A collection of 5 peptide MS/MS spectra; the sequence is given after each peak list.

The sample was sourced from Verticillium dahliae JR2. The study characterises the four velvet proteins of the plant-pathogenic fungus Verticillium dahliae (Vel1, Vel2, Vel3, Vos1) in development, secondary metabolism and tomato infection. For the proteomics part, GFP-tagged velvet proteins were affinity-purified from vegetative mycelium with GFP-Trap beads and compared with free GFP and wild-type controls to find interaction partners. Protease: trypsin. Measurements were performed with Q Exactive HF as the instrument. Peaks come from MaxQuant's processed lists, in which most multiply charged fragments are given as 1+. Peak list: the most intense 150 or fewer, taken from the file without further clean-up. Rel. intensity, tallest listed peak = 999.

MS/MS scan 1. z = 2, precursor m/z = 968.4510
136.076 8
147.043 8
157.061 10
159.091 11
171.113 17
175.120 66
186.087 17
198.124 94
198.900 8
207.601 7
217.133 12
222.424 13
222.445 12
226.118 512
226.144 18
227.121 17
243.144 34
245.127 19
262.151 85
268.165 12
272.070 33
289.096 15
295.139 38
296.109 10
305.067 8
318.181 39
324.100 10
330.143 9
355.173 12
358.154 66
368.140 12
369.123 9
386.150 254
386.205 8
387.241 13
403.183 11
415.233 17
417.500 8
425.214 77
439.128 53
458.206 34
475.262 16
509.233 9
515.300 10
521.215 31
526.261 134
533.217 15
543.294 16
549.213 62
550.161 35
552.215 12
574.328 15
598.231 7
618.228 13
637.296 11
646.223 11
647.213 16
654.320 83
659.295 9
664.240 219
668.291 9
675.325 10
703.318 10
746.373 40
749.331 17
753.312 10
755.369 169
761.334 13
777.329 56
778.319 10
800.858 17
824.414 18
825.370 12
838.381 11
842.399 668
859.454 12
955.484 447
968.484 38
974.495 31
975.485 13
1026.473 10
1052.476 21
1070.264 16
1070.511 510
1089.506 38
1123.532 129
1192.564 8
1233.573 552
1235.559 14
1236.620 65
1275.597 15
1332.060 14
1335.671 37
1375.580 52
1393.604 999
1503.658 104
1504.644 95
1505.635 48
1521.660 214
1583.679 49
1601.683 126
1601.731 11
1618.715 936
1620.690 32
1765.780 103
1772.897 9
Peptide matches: {"LGFPQC(+57.02)YDISTQTYSR": "99%"}
Intensity explained: 82% | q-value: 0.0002 | Measured neutral mass: 1934.887 Da
Explained peaks: 175.12 [y1] | 262.15 [y2] | 425.21 [y3] | 526.26 [y4] | 654.32 [y5] | 755.37 [y6] | 842.40 [y7] | 955.48 [y8] | 1070.51 [y9] | 1233.57 [y10] | 1393.60 [y11] | 1521.66 [y12] | 761.33 [y12 2+] | 1618.72 [y13] | 1765.78 [y14] | 171.11 [b2] | 318.18 [b3] | 415.23 [b4] | 543.29 [b5] | 703.32 [b6] | 245.13 [y2-NH3] | 509.23 [y4-NH3] | 637.30 [y5-NH3] | 825.37 [y7-NH3] | 1503.66 [y12-H2O] | 1601.68 [y13-NH3] | 800.86 [y13-H2O 2+] | 387.24 [a4] | 515.30 [a5] | 675.33 [a6] | 198.12 [PQ-CO internal] | 226.12 [PQ internal] | 289.10 [QC(+57.02) internal] | 324.10 [C(+57.02)Y internal] | 386.15 [PQC(+57.02) internal] | 439.13 [C(+57.02)YD internal] | 533.22 [FPQC(+57.02) internal] | 549.21 [PQC(+57.02)Y internal] | 552.22 [C(+57.02)YDI internal] | 664.24 [PQC(+57.02)YD internal] | 136.08 [Y immonium] | 227.12 [PQ internal isotope]

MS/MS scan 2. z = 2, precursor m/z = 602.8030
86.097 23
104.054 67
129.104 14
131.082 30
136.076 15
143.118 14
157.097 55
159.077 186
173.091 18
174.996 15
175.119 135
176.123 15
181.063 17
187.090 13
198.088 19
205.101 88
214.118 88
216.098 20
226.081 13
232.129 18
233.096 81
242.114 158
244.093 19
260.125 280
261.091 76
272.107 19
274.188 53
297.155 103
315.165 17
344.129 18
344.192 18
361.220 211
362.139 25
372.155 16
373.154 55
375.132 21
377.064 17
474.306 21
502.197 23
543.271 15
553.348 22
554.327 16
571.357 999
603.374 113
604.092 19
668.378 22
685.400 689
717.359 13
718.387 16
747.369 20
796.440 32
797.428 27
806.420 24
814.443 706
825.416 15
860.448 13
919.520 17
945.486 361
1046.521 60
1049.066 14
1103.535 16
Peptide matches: {"TGTMENPISVR": "99%"}
Intensity explained: 85% | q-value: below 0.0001 | Protein match: Cytochrome c oxidase subunit 4, mitochondrial (BJF96_g7394, A0A2J8BXA2) | Measured neutral mass: 1203.591 Da
Explained peaks: 175.12 [y1] | 274.19 [y2] | 361.22 [y3] | 474.31 [y4] | 571.36 [y5] | 685.40 [y6] | 814.44 [y7] | 945.49 [y8] | 159.08 [b2] | 260.13 [b3] | 344.19 [y3-NH3] | 553.35 [y5-H2O] | 554.33 [y5-NH3] | 668.38 [y6-NH3] | 796.44 [y7-H2O] | 543.27 [y10-H2O 2+] | 242.11 [b3-H2O] | 373.15 [b4-H2O] | 502.20 [b5-H2O] | 131.08 [a2] | 232.13 [a3] | 205.10 [TM-CO internal] | 216.10 [EN-CO internal] | 226.08 [EN-H2O internal] | 233.10 [TM internal] | 244.09 [EN internal] | 261.09 [ME internal] | 344.13 [TME-H2O internal] | 362.14 [TME internal] | 375.13 [MEN internal] | 86.10 [L/I immonium] | 104.05 [M immonium] | 176.12 [y1 isotope]

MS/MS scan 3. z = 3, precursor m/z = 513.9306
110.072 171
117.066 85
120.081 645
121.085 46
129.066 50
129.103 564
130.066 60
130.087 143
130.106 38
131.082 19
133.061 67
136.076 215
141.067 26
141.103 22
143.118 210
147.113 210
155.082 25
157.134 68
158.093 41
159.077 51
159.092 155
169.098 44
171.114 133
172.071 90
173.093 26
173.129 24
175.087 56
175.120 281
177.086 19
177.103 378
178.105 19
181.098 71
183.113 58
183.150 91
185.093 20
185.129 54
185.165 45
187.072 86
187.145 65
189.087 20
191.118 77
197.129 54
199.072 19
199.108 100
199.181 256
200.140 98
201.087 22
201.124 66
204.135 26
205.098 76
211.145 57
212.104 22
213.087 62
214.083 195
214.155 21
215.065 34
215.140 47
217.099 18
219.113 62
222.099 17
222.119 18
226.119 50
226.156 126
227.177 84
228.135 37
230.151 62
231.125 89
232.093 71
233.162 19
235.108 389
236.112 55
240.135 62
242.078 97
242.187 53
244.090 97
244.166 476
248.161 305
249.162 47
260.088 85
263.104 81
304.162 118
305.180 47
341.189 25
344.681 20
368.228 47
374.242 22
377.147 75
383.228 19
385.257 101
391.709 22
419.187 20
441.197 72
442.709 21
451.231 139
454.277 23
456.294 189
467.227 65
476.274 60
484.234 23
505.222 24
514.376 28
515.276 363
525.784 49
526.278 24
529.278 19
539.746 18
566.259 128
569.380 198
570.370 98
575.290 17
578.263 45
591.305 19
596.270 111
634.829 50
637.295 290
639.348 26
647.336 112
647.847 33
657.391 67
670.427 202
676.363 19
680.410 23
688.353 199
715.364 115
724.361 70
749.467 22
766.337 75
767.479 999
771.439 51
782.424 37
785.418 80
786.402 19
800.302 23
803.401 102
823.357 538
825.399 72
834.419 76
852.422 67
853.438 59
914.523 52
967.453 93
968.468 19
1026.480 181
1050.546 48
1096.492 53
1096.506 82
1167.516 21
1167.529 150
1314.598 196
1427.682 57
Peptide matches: {"DFNLPKHPDIDTK": "99%"}
Intensity explained: 23% | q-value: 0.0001 | Protein match: Plectin/eS10 N-terminal domain-containing protein (BJF96_g213, A0A2J8EG86) | Measured neutral mass: 1538.770 Da
Explained peaks: 147.11 [y1] | 248.16 [y2] | 476.27 [y4] | 591.31 [y5] | 688.35 [y6] | 344.68 [y6 2+] | 525.78 [y9 2+] | 639.35 [y11 2+] | 263.10 [b2] | 377.15 [b3] | 129.10 [y1-H2O] | 130.09 [y1-NH3] | 230.15 [y2-H2O] | 173.09 [y3-H2O 2+] | 834.42 [b7-H2O] | 235.11 [a2] | 441.20 [PDID internal] | 575.29 [PKHPD internal] | 110.07 [H immonium] | 120.08 [F immonium] | 121.09 [F immonium isotope] | 130.11 [y1-H2O isotope] | 236.11 [a2 isotope] | 249.16 [y2 isotope]

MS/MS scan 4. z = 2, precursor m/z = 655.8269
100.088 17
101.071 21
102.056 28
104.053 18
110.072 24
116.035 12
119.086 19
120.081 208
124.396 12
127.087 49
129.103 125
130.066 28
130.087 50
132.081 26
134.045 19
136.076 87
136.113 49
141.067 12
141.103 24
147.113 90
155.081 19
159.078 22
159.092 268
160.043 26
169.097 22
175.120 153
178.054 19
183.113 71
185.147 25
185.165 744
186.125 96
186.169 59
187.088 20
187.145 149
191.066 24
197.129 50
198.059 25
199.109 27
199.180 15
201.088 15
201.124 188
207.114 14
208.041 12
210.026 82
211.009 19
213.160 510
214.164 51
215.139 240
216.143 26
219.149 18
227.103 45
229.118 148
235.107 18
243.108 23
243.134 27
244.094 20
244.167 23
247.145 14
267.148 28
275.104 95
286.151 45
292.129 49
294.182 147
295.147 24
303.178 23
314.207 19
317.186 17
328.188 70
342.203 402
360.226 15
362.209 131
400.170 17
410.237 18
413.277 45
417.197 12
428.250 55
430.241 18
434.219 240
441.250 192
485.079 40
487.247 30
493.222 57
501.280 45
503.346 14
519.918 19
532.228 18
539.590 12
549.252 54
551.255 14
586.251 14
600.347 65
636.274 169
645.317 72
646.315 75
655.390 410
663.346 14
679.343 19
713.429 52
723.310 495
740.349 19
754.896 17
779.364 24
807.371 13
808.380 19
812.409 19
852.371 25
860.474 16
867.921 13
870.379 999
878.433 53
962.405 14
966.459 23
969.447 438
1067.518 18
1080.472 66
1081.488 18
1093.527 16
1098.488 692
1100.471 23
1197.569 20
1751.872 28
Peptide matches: {"LVEVFSSDMQR": "99%"}
Intensity explained: 58% | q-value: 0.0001 | Measured neutral mass: 1309.639 Da
Explained peaks: 175.12 [y1] | 303.18 [y2] | 434.22 [y3] | 636.27 [y5] | 723.31 [y6] | 870.38 [y7] | 969.45 [y8] | 1098.49 [y9] | 1197.57 [y10] | 213.16 [b2] | 342.20 [b3] | 286.15 [y2-NH3] | 852.37 [y7-H2O] | 1080.47 [y9-H2O] | 185.17 [a2] | 314.21 [a3] | 201.12 [VE-CO internal] | 207.11 [FS-CO internal] | 219.15 [VF-CO internal] | 229.12 [VE internal] | 235.11 [FS internal] | 247.15 [VF internal] | 328.19 [VEV internal] | 101.07 [Q immonium] | 102.06 [E immonium] | 104.05 [M immonium] | 120.08 [F immonium] | 186.17 [a2 isotope] | 214.16 [b2 isotope]

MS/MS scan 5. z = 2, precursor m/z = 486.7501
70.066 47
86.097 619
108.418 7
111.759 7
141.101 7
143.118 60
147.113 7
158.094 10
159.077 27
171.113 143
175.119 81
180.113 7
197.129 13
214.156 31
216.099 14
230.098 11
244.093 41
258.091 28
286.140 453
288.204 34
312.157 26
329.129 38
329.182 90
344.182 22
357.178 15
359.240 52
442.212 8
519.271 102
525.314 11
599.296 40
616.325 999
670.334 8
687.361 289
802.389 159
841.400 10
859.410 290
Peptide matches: {"LGDAPC(+57.02)AIR": "99%"}
Intensity explained: 96% | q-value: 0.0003 | Measured neutral mass: 971.486 Da
Explained peaks: 175.12 [y1] | 288.20 [y2] | 359.24 [y3] | 519.27 [y4] | 616.33 [y5] | 687.36 [y6] | 344.18 [y6 2+] | 802.39 [y7] | 859.41 [y8] | 171.11 [b2] | 286.14 [b3] | 357.18 [b4] | 158.09 [y1-NH3] | 599.30 [y5-NH3] | 670.33 [y6-NH3] | 841.40 [y8-H2O] | 143.12 [a2] | 329.18 [a4] | 230.10 [PC(+57.02)-CO internal] | 244.09 [GDA internal] | 258.09 [PC(+57.02) internal] | 329.13 [APC(+57.02) internal] | 442.21 [PC(+57.02)AI internal] | 70.07 [P immonium] | 86.10 [L/I immonium]